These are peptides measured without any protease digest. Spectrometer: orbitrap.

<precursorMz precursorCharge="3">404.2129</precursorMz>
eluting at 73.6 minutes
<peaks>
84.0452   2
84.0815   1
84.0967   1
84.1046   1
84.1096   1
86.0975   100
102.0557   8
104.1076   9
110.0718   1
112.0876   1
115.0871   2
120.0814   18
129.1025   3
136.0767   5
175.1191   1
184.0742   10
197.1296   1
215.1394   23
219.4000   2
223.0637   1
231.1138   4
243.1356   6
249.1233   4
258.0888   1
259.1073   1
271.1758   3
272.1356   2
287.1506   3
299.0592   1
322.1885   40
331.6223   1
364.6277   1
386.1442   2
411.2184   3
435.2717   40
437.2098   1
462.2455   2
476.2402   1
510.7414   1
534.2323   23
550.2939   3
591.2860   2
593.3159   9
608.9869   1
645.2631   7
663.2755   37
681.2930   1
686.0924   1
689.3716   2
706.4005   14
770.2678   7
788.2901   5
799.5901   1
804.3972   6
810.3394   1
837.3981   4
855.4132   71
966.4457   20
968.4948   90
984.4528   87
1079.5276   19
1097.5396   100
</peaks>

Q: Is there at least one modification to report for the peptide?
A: No.

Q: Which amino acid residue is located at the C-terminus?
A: Leucine or isoleucine (L/I)

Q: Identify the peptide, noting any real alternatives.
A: LEFDRDFRI [0.99]

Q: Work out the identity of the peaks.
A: 435.2717: y3 +FRI, 550.2939: y4 +D, 706.4005: y5 +R, 411.2184: y6(2+) +D, 968.4948: y7 +F, 1097.5396: y8 +E, 243.1356: b2 +LE, 1079.5276: b8, 271.1758: y2-17, 689.3716: y5-17, 804.3972: y6-17, 476.2402: y7-17(2+), 215.1394: a2, 272.1356: DR internal, 534.2323: FDRD internal, 84.0452: imm. E-18, 86.0975: imm. L/I, 102.0557: imm. E, 112.0876: imm. R-17, 120.0814: imm. F

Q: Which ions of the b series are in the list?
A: b2 and b8.